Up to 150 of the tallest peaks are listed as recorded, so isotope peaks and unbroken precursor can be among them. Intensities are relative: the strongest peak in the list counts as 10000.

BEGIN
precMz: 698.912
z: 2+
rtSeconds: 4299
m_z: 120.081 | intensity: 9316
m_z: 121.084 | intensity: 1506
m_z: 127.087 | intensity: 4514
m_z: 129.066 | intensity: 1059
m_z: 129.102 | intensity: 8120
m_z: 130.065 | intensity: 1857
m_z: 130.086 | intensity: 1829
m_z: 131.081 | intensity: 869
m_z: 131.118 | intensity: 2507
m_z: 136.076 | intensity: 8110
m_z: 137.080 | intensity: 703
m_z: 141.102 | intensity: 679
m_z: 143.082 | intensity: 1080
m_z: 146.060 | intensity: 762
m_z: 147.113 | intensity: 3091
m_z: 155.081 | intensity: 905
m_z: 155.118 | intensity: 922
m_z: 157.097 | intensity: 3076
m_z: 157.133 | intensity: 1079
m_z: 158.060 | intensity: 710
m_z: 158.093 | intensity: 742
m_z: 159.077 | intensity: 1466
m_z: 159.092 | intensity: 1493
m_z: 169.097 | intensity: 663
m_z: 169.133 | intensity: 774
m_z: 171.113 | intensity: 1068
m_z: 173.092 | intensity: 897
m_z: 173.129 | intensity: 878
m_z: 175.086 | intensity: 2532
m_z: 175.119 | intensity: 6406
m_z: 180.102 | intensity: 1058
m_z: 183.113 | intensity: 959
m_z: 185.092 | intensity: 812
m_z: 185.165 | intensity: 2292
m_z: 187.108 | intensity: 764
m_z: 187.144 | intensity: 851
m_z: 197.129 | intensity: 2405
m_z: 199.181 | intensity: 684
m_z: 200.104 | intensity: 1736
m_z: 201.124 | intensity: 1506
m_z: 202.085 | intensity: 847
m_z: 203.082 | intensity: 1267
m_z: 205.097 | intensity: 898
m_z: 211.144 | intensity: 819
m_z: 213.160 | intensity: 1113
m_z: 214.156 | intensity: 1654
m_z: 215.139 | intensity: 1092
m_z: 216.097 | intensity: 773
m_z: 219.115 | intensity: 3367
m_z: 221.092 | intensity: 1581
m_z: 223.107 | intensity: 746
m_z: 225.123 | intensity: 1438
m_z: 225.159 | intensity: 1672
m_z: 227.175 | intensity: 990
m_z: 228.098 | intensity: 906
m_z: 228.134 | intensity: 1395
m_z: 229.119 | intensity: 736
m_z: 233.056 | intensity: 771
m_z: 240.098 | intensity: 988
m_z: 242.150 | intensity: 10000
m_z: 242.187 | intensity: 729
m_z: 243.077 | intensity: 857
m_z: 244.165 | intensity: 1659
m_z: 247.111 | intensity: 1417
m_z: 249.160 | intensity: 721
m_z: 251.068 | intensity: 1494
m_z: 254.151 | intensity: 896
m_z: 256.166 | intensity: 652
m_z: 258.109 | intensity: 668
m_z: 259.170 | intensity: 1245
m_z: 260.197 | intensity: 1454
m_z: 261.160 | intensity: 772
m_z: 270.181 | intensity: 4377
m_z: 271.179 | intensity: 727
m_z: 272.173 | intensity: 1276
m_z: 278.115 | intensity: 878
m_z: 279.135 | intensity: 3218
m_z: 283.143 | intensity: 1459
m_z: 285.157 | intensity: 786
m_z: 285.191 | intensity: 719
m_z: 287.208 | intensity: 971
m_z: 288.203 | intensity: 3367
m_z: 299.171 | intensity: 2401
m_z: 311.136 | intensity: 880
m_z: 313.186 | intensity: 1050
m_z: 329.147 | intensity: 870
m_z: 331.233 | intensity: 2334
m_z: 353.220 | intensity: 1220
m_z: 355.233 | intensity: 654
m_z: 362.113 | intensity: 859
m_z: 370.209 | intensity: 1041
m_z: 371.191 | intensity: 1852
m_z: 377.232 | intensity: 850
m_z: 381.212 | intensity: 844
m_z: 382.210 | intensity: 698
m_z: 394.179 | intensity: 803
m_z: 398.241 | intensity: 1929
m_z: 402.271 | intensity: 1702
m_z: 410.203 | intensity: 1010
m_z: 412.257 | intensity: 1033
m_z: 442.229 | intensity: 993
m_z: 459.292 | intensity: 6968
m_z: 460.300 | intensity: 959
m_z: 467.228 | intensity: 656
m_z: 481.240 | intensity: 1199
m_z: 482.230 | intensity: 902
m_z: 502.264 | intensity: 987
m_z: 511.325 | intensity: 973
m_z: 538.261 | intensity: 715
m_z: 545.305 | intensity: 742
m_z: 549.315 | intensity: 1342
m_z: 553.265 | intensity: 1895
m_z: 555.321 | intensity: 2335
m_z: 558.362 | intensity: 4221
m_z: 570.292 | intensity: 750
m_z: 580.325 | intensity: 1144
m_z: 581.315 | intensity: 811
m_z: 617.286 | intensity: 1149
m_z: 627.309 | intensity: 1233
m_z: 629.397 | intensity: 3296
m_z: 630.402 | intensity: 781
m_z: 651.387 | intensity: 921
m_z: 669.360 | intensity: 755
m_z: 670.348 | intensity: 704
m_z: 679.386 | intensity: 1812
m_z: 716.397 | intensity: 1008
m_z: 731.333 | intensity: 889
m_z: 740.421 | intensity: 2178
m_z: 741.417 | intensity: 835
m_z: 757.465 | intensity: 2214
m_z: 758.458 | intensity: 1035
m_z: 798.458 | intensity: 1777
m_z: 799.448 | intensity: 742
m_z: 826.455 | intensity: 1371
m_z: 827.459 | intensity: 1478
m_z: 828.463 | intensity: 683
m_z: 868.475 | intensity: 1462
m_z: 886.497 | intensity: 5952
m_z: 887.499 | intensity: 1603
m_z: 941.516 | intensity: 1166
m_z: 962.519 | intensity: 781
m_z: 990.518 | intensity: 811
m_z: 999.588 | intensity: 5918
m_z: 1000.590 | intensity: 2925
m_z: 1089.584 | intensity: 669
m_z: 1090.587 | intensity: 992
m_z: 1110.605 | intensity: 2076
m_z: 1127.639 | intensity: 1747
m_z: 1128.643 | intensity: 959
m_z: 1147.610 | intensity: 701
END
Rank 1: GVIQLEQAVGAAIK, high, 99%
Formula: C62H109N17O19 | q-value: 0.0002 | Protein match: UTP--glucose-1-phosphate uridylyltransferase (PTSG_07251, F2UEH6) | Residues: 349-362 | Residues the ladder does not order: G1-V2
Ion assignments: a2 at 129.102, y1-NH3 at 130.086, y1 at 147.113, b2 at 157.097, internal-GAA at 200.104, internal-AVG at 228.134, a3 at 242.187, internal-AAI at 256.166, y2 at 260.197, b3 at 270.181, internal-QAV at 299.171, internal-EQA-H2O at 311.136, internal-GAAI at 313.186, internal-EQA at 329.147, y3 at 331.233, internal-IQL at 355.233, internal-QLE at 371.191, b4-NH3 at 381.212, b4 at 398.241, y4 at 402.271, internal-LEQA at 442.229, y5 at 459.292, b5 at 511.325, y11-H2O++ at 555.321, y6 at 558.362, y7 at 629.397, y7 13C at 630.402, y8-NH3 at 740.421, y8-NH3 13C at 741.417, y8 at 757.465, y9 at 886.497, y9 13C at 887.499, y10 at 999.588, y10 13C at 1000.590, y11-NH3 at 1110.605, y11 at 1127.639, y11 13C at 1128.643

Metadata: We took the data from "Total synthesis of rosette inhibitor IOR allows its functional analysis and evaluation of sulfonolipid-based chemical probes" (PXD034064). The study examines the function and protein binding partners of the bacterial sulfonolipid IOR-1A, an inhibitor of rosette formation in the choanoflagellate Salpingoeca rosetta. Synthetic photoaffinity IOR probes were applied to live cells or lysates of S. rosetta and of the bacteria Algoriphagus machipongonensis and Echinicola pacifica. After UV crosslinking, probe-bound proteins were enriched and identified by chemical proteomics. Proteins were digested with trypsin.